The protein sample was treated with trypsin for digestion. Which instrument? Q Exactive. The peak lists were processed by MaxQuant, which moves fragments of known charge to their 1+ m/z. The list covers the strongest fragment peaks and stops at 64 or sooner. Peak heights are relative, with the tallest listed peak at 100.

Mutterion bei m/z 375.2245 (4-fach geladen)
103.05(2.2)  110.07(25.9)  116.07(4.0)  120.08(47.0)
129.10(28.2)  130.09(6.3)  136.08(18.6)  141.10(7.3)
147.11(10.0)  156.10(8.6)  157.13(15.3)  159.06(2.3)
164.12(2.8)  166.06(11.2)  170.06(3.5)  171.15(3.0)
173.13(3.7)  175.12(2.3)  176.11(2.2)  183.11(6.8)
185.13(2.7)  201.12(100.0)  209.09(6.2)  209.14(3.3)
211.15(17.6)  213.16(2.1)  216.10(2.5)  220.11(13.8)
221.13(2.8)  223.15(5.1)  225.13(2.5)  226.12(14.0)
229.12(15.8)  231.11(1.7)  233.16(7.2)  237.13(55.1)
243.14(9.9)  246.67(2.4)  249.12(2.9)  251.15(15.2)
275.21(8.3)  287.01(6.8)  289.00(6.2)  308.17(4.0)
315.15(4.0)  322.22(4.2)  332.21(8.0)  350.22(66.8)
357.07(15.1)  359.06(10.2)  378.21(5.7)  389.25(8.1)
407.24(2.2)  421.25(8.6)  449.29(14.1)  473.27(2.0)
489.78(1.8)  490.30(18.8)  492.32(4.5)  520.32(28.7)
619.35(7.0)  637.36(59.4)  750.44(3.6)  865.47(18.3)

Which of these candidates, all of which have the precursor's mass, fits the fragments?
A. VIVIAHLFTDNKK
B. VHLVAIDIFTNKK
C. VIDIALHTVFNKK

Option B, VHLVAIDIFTNKK. Number of matched b and y ions: 5 for A, 13 for B and 4 for C.

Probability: 99%
Labelled peaks:
110.07,imm. H
120.08,imm. F
129.10,y(1)-H2O
130.09,y(1)-NH3
147.11,y(1)
157.13,internal AI-CO
185.13,internal AI
201.12,internal ID-CO
209.14,a(2)
213.16,internal LV
216.10,internal TN
221.13,internal FT-CO
223.15,internal HL-CO
229.12,internal ID
231.11,internal FT-H2O
237.13,b(2)
243.14,internal NK
249.12,internal FT
251.15,internal HL
275.21,y(2)
322.22,a(3)
332.21,b(3)-H2O
350.22,b(3)
389.25,y(3)
421.25,y(11) 3+
449.29,b(4)
473.27,y(4)-NH3
489.78,y(8) 2+
490.30,y(4)
492.32,a(5)
520.32,b(5)
637.36,y(5)
750.44,y(6)
865.47,y(7)